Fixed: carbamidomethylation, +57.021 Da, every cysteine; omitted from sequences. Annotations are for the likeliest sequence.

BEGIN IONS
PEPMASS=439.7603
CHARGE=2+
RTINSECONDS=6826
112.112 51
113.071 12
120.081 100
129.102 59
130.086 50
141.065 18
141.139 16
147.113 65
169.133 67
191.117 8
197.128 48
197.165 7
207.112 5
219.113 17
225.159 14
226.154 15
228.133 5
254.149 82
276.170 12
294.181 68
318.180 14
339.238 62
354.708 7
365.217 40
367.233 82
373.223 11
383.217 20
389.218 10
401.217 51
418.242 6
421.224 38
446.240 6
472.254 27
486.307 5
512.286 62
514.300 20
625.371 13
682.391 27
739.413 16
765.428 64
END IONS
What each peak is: 112.112 [a1] | 120.081 [imm(F)] | 129.102 [y1-H2O] | 130.086 [y1-NH3] | 147.113 [y1] | 169.133 [a2] | 191.117 [internal FA-CO] | 197.128 [b2] | 219.113 [internal FA] | 226.154 [a3] | 228.133 [internal GGI] | 254.149 [b3] | 276.170 [y2-H2O] | 294.181 [y2] | 318.180 [internal GIF] | 339.238 [a4] | 365.217 [y3] | 367.233 [b4] | 389.218 [internal GIFA] | 486.307 [a5] | 512.286 [y4] | 514.300 [b5] | 625.371 [y5] | 682.391 [y6] | 739.413 [y7]
Interpretation: (+26)-IGGIFAFK
Estimated confidence: 85%
Modifications: an acetaldehyde adduct on the N-terminus
Mass error: -0.1 ppm
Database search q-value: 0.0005
Protein's organism: Homo sapiens
Neutral mass: 877.506 Da

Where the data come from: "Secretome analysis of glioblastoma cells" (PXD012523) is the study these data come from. Origin (species): Homo sapiens. Experimental condition: strain: LN308 glioblastoma cell line; material: conditioned medium (secretome); medium: serum-free DMEM; extract: ethanol-precipitated proteins, tryptic digest. Protein cleavage by trypsin. Instrument = Q Exactive; fragmentation = HCD.